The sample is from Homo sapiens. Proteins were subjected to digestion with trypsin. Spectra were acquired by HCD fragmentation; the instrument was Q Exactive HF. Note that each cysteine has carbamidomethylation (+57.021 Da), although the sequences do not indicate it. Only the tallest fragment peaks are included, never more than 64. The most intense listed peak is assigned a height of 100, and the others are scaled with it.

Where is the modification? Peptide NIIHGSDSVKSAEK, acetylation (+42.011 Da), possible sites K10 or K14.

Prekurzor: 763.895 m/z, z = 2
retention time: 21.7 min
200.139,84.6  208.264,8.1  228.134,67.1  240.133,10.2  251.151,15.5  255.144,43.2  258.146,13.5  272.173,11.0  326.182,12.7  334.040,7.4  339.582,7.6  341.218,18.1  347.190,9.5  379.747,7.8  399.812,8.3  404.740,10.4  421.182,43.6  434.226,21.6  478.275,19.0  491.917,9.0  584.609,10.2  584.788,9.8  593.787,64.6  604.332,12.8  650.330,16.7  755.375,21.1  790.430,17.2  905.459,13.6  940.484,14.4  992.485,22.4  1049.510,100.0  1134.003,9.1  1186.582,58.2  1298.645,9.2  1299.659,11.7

Placement on K10 fits y3 at 347.190 and y4 at 434.226; placement on K14 does not. The modification lies on K10, hence NIIHGSDSVK(ac)SAEK.

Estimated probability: 99%
Assignments: 200.139 -> a2, 228.134 -> b2, 251.151 -> int IH, 258.146 -> y2-H2O, 341.218 -> b3, 347.190 -> y3, 434.226 -> y4, 478.275 -> b4, 584.788 -> y11-H2O 2+, 593.787 -> y11 2+, 604.332 -> y5, 650.330 -> y12 2+, 755.375 -> prec-NH3 2+, 790.430 -> y7, 905.459 -> y8, 992.485 -> y9, 1049.510 -> y10, 1186.582 -> y11, 1299.659 -> y12